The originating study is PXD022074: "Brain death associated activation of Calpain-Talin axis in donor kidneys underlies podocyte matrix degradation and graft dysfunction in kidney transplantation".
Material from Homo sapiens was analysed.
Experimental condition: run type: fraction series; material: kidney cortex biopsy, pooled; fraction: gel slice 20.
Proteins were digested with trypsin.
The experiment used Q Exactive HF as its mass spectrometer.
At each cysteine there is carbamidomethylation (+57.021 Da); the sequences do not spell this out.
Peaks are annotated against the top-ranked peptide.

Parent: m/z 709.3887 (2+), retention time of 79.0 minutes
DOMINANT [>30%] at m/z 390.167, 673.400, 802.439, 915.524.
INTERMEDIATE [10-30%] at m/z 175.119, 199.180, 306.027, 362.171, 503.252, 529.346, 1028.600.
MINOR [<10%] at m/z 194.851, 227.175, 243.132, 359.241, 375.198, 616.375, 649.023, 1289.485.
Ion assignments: y1 +R at 175.119; y7 at 915.524; y8 +L at 1028.600; b3 +YEP at 390.167; b4 +L at 503.252; a3 at 362.171
Candidate peptides: {"YEPLMLRKPDR": "tentative, 45%", "anything else": "tentative, 55%"}
Observed mass: 1416.763 Da